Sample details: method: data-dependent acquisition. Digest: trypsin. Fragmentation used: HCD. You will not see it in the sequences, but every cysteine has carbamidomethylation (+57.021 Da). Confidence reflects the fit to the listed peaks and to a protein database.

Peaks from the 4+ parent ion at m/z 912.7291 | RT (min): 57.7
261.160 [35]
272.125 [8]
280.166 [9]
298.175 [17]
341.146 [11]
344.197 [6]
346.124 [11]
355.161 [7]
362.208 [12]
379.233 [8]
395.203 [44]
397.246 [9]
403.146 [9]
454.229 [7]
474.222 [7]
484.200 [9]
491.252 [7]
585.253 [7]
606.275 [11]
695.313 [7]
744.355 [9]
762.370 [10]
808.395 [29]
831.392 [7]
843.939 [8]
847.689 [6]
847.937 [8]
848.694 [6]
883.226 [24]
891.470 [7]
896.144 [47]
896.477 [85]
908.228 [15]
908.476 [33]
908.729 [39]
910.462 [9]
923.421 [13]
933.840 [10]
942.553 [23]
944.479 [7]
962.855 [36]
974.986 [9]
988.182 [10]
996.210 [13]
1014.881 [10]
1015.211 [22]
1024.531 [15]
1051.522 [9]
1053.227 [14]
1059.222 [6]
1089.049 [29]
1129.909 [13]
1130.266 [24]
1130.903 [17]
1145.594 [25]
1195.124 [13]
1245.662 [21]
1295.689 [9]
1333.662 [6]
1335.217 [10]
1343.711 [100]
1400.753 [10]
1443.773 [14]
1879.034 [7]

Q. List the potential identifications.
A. IFTEDGVSIPVTVIEVEANRVTQVKDLANDGYR 99%

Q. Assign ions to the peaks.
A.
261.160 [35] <b(2)>
272.125 [8] <DGV internal>
280.166 [9] <SIP-H2O internal>
298.175 [17] <SIP internal>
341.146 [11] <unassigned>
344.197 [6] <b(3)-H2O>
346.124 [11] <TED internal>
355.161 [7] <unassigned>
362.208 [12] <b(3)>
379.233 [8] <unassigned>
395.203 [44] <y(3)>
397.246 [9] <VSIP internal>
403.146 [9] <TEDG internal>
454.229 [7] <unassigned>
474.222 [7] <unassigned>
484.200 [9] <unassigned>
491.252 [7] <b(4)>
585.253 [7] <unassigned>
606.275 [11] <b(5)>
695.313 [7] <y(6)>
744.355 [9] <b(7)-H2O>
762.370 [10] <b(7)>
808.395 [29] <y(7)>
831.392 [7] <b(8)-H2O>
843.939 [8] <unassigned>
847.689 [6] <y(31)++++>
847.937 [8] <y(31)++++ M+1>
848.694 [6] <unassigned>
883.226 [24] <unassigned>
891.470 [7] <unassigned>
896.144 [47] <y(24)+++>
896.477 [85] <y(24)+++ M+1>
908.228 [15] <parent-H2O++++>
908.476 [33] <parent-NH3++++>
908.729 [39] <parent-NH3++++ M+1>
910.462 [9] <y(16)++>
923.421 [13] <y(8)>
933.840 [10] <y(25)+++>
942.553 [23] <unassigned>
944.479 [7] <b(9)-H2O>
962.855 [36] <y(26)+++>
974.986 [9] <y(17)++>
988.182 [10] <unassigned>
996.210 [13] <unassigned>
1014.881 [10] <y(28)+++>
1015.211 [22] <y(28)+++ M+1>
1024.531 [15] <y(18)++>
1051.522 [9] <y(9)>
1053.227 [14] <y(29)+++>
1059.222 [6] <unassigned>
1089.049 [29] <y(19)++>
1129.909 [13] <y(31)+++>
1130.266 [24] <unassigned>
1130.903 [17] <unassigned>
1145.594 [25] <y(20)++>
1195.124 [13] <y(21)++>
1245.662 [21] <y(22)++>
1295.689 [9] <unassigned>
1333.662 [6] <unassigned>
1335.217 [10] <y(24)-NH3++>
1343.711 [100] <y(24)++>
1400.753 [10] <unassigned>
1443.773 [14] <y(26)++>
1879.034 [7] <unassigned>